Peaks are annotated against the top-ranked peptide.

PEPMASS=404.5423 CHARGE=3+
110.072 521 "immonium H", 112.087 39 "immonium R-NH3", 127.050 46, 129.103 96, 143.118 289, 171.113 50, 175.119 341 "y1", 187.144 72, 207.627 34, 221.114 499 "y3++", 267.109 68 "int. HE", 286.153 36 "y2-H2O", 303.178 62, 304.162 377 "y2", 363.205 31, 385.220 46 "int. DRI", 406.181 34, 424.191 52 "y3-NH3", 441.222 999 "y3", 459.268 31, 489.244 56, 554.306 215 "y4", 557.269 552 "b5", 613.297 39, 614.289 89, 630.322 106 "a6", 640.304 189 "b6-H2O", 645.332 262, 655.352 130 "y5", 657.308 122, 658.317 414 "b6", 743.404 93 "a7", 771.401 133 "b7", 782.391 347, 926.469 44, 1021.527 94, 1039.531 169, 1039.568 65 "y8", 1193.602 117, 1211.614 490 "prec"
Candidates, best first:
1) GDRIDTLHER, almost certain, 99%
Molecular formula: C49H82N18O18
Monoisotopic mass: 1210.6054 Da
Error: -0.3 ppm
Bonds covered: 6 of 9
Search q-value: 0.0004
From protein: Vesicle-associated membrane protein, putative (Tb05.6E7.260, Q57UB0)
Position in protein: 149-158
Organism: Trypanosoma brucei
Neutral mass: 1210.605 Da
Residues the ladder does not order: G1-D2, R3-D5

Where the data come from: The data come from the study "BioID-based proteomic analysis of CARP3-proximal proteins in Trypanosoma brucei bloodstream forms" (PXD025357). Taxonomy: Trypanosoma brucei. Digestion was done with trypsin. Acquisition instrument: Q Exactive. Note that fragments of known charge are reported as if singly charged.